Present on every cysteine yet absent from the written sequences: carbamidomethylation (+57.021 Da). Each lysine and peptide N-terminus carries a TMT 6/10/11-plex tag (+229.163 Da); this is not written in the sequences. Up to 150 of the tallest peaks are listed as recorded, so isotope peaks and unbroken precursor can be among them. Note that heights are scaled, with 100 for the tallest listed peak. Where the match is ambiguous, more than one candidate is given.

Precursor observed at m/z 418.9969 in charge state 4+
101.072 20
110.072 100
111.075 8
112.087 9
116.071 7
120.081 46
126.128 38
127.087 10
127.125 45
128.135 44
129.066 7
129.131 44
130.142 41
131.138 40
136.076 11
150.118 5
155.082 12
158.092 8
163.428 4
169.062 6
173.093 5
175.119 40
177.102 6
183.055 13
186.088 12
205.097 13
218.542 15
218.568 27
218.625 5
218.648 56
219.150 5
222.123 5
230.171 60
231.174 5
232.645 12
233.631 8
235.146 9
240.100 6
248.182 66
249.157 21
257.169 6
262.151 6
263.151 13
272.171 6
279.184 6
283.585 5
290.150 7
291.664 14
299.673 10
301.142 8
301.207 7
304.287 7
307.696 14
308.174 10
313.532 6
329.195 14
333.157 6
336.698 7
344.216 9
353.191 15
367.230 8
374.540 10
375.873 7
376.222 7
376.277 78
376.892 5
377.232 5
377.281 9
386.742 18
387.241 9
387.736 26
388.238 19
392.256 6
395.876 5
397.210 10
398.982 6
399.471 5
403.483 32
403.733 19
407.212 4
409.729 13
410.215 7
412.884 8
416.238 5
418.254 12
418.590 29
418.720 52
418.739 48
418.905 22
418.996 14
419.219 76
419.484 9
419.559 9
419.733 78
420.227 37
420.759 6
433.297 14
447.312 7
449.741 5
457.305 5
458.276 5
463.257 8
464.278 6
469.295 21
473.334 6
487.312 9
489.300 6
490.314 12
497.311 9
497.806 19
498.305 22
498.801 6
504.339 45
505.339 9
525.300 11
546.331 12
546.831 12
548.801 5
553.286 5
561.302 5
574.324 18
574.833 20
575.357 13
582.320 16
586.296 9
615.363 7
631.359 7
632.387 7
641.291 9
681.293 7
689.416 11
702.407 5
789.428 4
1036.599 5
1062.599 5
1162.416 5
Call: TGHGPGPGPGRPK (99%)
Modifications: only the fixed ones; Chemical formula: C68[13C]8H123N21[15N]2O19; Calculated monoisotopic mass: 1671.9575 Da; Mass error: +0.6 ppm; Cleavages seen: 7 of 12
Fragment matches: 110.07 = imm(H), 111.08 = imm(H) 13C, 112.09 = imm(R-NH3), 126.13 = reporter, 127.13 = reporter, 128.14 = reporter, 129.13 = reporter, 130.14 = reporter, 131.14 = reporter, 230.17 = intact tag, 231.17 = intact tag 13C, 263.15 = b3²⁺, 291.66 = b4²⁺, 376.28 = y1, 377.28 = y1 13C, 392.26 = y5²⁺, 419.00 = precursor⁴⁺, 469.30 = y7²⁺, 473.33 = y2, 497.31 = a3, 497.81 = y8²⁺, 498.31 = y8²⁺ 13C, 525.30 = b3, 546.33 = y9²⁺, 546.83 = y9²⁺ 13C, 582.32 = b4
Likely interfering peptide: NLSSASHGPR, charge 3, m/z 418.90; its peaks: 175.12 = y1, 272.17 = y2, 329.20 = y3, 553.29 = y5, 631.36 = b4, 789.43 = b6

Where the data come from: Taxon: Rattus norvegicus. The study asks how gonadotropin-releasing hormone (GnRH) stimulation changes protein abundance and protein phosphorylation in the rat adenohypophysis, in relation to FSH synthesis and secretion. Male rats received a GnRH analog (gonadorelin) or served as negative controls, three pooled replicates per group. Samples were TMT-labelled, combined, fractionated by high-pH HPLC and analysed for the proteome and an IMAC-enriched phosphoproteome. Sample conditions: material: adenohypophysis; multiplexed conditions: negative control and GnRH (gonadorelin) treated. Proteins were proteolysed with trypsin. MS instrument: Q Exactive HF | fragmentation: HCD.